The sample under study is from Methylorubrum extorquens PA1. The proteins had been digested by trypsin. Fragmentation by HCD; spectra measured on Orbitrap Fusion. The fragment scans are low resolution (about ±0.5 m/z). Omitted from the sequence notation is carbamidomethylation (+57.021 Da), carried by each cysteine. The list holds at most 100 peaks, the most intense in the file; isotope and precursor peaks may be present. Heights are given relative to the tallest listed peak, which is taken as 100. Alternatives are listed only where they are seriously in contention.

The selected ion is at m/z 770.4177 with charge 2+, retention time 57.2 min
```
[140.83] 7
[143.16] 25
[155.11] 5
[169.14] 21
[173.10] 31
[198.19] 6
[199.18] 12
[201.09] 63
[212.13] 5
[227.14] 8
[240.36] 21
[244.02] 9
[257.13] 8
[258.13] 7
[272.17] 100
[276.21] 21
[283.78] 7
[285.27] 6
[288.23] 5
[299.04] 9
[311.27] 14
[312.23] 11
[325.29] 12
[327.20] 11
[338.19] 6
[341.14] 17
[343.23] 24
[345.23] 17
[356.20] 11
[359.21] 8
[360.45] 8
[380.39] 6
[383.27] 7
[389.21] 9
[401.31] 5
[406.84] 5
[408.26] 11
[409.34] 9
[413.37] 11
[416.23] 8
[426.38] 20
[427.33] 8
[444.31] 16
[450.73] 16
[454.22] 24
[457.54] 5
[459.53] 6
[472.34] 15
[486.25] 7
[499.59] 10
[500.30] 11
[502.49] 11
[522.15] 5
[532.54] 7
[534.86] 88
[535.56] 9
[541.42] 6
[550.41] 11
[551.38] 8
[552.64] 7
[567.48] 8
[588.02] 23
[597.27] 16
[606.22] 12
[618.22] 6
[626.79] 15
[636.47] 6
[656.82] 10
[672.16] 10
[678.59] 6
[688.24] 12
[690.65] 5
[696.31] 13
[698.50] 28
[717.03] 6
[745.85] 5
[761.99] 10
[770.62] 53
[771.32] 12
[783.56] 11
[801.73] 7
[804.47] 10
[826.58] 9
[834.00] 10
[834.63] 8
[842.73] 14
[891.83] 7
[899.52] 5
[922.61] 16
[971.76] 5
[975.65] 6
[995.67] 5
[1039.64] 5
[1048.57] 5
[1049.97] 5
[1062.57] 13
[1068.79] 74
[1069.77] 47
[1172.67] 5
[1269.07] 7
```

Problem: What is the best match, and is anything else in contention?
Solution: SLAAEPEGSPVILEK
Certainty: 99%

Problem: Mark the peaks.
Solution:
y2: 276.21
y3: 389.21
y4: 502.49
y8: 842.73
y9: 971.76
y10: 1068.79
y10++: 534.86
b2: 201.09
b3: 272.17
b4: 343.23
b5: 472.34
b4-H2O: 325.29
b5-H2O: 454.22
a2: 173.10
a5: 444.31
a6: 541.42
y6 or b7: 698.50
y10 M+1: 1069.77

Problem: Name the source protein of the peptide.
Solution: Alpha-1,4-glucan:maltose-1-phosphate maltosyltransferase (glgE, A0A1S1P9N9), residues 619 to 633.